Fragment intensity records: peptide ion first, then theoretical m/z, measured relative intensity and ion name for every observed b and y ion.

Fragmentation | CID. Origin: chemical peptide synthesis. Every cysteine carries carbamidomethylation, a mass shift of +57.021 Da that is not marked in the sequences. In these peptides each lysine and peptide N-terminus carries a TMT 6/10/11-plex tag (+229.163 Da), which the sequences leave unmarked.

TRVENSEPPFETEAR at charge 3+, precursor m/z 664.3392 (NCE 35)
246.1561,18 [y2] 358.2186,8 [b4^2+] 375.1987,1 [y3] 415.2401,6 [b5^2+] 425.2087,11 [y7^2+]
458.7561,18 [b6^2+] 473.7351,40 [y8^2+] 476.2463,12 [y4] 487.3190,2 [b2] 523.2774,100 [b7^2+]
571.8038,23 [b8^2+] 605.2889,5 [y5] 620.3302,5 [b9^2+] 638.7938,6 [y11^2+] 693.8644,12 [b10^2+]
703.3151,1 [y12^2+] 715.4300,2 [b4] 752.3574,6 [y6] 758.3857,29 [b11^2+] 808.9095,16 [b12^2+]
829.4730,1 [b5] 830.8999,2 [y14^2+] 849.4101,16 [y7] 873.4308,73 [b13^2+] 908.9494,9 [b14^2+]
916.5049,6 [b6] 946.4629,55 [y8] 1045.5476,28 [b7] 1075.5055,2 [y9] 1162.5375,2 [y10]
1276.5804,1 [y11]

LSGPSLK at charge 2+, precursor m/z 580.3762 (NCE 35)
343.2543,42 [b1] 376.2757,33 [y1] 430.2863,28 [b2] 487.3078,24 [b3] 489.3598,11 [y2]
671.3926,10 [b5] 673.4446,38 [y4] 730.4661,47 [y5] 784.4766,13 [b6] 817.4981,100 [y6]

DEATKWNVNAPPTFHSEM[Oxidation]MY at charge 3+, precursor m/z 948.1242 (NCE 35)
313.1216,2 [y2] 345.1971,14 [b1] 460.1570,5 [y3] 474.2397,5 [b2] 502.2949,6 [b5^2+]
531.2070,2 [y8^2+] 545.2769,2 [b3] 589.1996,1 [y4] 595.3345,8 [b6^2+] 628.2598,2 [y10^2+]
646.3245,2 [b4] 652.3560,34 [b7^2+] 663.7783,1 [y11^2+] 676.2317,5 [y5] 701.8902,20 [b8^2+]
720.7997,2 [y12^2+] 758.9116,79 [b9^2+] 794.4302,100 [b10^2+] 813.2906,14 [y6] 827.3554,4 [y14^2+]
842.9566,14 [b11^2+] 891.4830,6 [b12^2+] 920.3951,36 [y15^2+] 960.3590,4 [y7] 1003.5825,5 [b5]
1015.5410,24 [b14^2+] 1061.4067,2 [y8] 1084.0704,25 [b15^2+] 1099.0240,4 [y16^2+] 1127.5864,6 [b16^2+]
1149.5479,2 [y17^2+] 1158.4595,5 [y9] 1185.0664,4 [y18^2+] 1189.6617,2 [b6] 1192.1078,24 [b17^2+]
1249.5878,16 [y19^2+] 1255.5122,39 [y10] 1265.6255,4 [b18^2+] 1303.7047,4 [b7] 1326.5493,6 [y11]
1402.7731,2 [b8] 1440.5923,4 [y12] 1516.8160,2 [b9] 1539.6606,2 [y13] 1587.8531,12 [b10]

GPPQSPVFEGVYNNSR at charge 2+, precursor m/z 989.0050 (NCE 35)
287.1917,4 [b1] 376.1939,100 [y3] 384.2444,4 [b2] 481.2972,1 [b3] 490.2368,6 [y4]
543.2542,1 [y9^2+] 592.7884,2 [y10^2+] 609.3558,18 [b4] 641.3148,2 [y11^2+] 653.3002,12 [y5]
684.8307,2 [y12^2+] 696.3878,23 [b5] 748.8600,1 [y13^2+] 752.3686,4 [y6] 793.4406,3 [b6]
809.3900,49 [y7] 845.9128,97 [y15^2+] 892.5090,15 [b7] 938.4326,16 [y8] 1039.5774,11 [b8]
1085.5011,16 [y9] 1168.6200,34 [b9] 1184.5695,3 [y10] 1225.6415,6 [b10] 1281.6222,51 [y11]
1324.7098,16 [b11] 1368.6543,25 [y12] 1487.7732,9 [b12] 1496.7129,3 [y13] 1593.7656,14 [y14]
1601.8162,5 [b13] 1690.8184,20 [y15] 1715.8590,3 [b14] 1802.8911,8 [b15]

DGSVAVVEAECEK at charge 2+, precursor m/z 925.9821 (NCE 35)
345.1971,28 [b1] 376.2757,25 [y1] 402.2186,6 [b2] 489.2506,36 [b3] 505.3183,11 [y2]
588.3190,46 [b4] 596.8077,1 [y8^2+] 632.3262,2 [y9^2+] 659.3562,93 [b5] 665.3490,51 [y3]
758.4246,100 [b6] 794.3916,27 [y4] 857.4930,55 [b7] 865.4287,70 [y5] 986.5356,47 [b8]
994.4713,56 [y6] 1057.5728,20 [b9] 1093.5397,96 [y7] 1186.6154,27 [b10] 1192.6082,43 [y8]
1263.6453,55 [y9] 1346.6460,5 [b11] 1362.7136,14 [y10] 1449.7456,5 [y11] 1475.6886,17 [b12]
1506.7671,38 [y12]

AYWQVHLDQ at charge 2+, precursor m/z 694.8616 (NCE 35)
301.2073,1 [b1] 375.1874,2 [y3] 464.2707,3 [b2] 507.7716,67 [b6^2+] 512.2463,16 [y4]
611.3148,4 [y5] 621.8271,100 [b8^2+] 650.3500,5 [b3] 778.4086,18 [b4] 877.4769,47 [b5]
925.4526,1 [y7] 1014.5359,9 [b6] 1088.5160,1 [y8] 1127.6199,1 [b7]

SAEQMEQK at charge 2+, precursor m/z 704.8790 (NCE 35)
317.2022,29 [b1] 376.2757,54 [y1] 388.2393,29 [b2] 504.3343,100 [y2] 511.2629,4 [y6^2+]
517.2819,96 [b3] 546.7815,8 [y7^2+] 633.3769,42 [y3] 645.3405,67 [b4] 764.4174,54 [y4]
776.3810,42 [b5] 892.4760,58 [y5] 905.4236,71 [b6] 1021.5186,21 [y6] 1033.4822,38 [b7]
1092.5557,38 [y7]

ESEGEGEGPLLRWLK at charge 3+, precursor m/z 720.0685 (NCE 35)
359.2128,6 [b1] 376.2757,9 [y1] 446.2448,3 [b2] 489.3598,8 [y2] 575.2874,9 [b3]
577.8842,3 [y7^2+] 606.3950,100 [y8^2+] 632.3089,4 [b4] 670.9162,1 [y9^2+] 675.4391,15 [y3]
699.4269,34 [y10^2+] 742.3831,8 [b12^2+] 761.3515,15 [b5] 763.9482,2 [y11^2+] 792.4590,21 [y12^2+]
818.3729,5 [b6] 831.5402,1 [y4] 835.4228,3 [b13^2+] 856.9803,4 [y13^2+] 891.9648,4 [b14^2+]
900.4963,24 [y14^2+] 947.4155,33 [b7] 1004.4370,9 [b8] 1057.7084,2 [y6] 1211.7826,1 [y8]
1214.5739,2 [b10] 1327.6578,1 [b11]